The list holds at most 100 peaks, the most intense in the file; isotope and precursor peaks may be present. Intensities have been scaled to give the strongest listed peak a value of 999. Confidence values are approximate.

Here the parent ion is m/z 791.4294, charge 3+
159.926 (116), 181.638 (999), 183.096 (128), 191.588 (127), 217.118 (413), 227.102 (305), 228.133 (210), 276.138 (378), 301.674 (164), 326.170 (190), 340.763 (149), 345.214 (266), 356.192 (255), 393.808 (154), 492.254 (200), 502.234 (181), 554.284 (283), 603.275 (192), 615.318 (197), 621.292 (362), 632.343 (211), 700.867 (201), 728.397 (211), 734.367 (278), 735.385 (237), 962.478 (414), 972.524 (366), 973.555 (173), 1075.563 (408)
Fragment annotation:
* 217.118 = y2
* 345.214 = y3
* 492.254 = y4
* 621.292 = y5
* 734.367 = y6
* 962.478 = y8
* 1075.563 = y9
* 700.867 = y12 2+
* 228.133 = b2
* 356.192 = b4
* 632.343 = b6
* 603.275 = y5-H2O
* 615.318 = b6-NH3
* 728.397 = b7-NH3
* 227.102 = internal PE
* 276.138 = internal M(ox)K
* 326.170 = internal PEV
* 502.234 = internal EM(ox)KP
* 554.284 = internal PEVID
Plausible peptides: {"INAGLYILNPEVIDLIEM(ox)KPT": "99%"}
Chemical formula: C108H178N24O33S
Calculated mass: 2371.2709 Da
Share of listed intensity explained: 66%
Cleavages seen: 11 of 20
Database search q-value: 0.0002
Species: Saccharomyces cerevisiae
Order taken from the database: I1-N2, A3-G4, L5-Y6, I7-N9, P10-V12, D14-L15, P20-T21

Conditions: The sample was obtained from Saccharomyces cerevisiae. Conditions of this sample: strain: BY4741; material: isolated vacuoles; genotype: wild type; time: stationary phase. Protein cleavage by trypsin. Fragmentation by HCD; spectra measured on Orbitrap Eclipse.